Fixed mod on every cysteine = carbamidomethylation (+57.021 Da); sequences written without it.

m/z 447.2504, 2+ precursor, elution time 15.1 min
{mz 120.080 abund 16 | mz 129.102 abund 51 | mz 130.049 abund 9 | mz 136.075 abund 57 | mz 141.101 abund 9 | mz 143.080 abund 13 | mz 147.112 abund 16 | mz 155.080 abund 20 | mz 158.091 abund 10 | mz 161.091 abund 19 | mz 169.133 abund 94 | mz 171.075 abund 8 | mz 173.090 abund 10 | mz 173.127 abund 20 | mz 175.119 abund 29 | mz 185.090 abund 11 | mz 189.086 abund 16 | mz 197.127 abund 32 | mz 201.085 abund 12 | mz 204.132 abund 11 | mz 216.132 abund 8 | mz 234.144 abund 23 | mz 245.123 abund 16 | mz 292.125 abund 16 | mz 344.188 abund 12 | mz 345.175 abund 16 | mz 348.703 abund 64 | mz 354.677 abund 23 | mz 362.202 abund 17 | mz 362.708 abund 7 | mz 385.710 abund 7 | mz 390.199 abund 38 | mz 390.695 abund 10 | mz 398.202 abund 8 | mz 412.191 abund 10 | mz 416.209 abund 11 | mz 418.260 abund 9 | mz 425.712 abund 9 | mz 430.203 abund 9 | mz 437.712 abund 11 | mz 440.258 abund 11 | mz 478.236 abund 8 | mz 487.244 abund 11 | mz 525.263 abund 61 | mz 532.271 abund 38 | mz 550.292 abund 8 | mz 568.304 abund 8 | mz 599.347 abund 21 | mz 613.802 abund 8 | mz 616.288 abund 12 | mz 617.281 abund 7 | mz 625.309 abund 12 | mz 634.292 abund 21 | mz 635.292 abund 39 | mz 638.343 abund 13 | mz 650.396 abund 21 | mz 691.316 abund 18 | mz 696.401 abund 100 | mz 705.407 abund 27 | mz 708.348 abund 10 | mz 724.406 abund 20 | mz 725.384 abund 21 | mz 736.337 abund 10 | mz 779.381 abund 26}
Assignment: STSTVTIGK
How sure: 0.90
Alternative assignments: nothing close
Modifications: none; Formula: C37H68N10O15; Calculated mass: 892.4866 Da; Backbone bonds with an ion: 4 of 8; Protein's organism: Caenorhabditis elegans; Residues whose order the peaks leave open: S1-T2, S3-V5, T6-I7
Marked peaks: y1 at 147.112; y2 at 204.132; y4 at 418.260; y7 at 705.407; b2 at 189.086; y1-H2O at 129.102; b2-H2O at 171.075; a2 at 161.091

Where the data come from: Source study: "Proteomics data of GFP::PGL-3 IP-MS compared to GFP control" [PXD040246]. Biological source: Caenorhabditis elegans. Experimental condition: material: embryos; treatment: heat stress (26 °C); extract: GFP-Trap immunoprecipitation. Enzyme: trypsin. Run on Orbitrap Exploris 480, fragmented with HCD.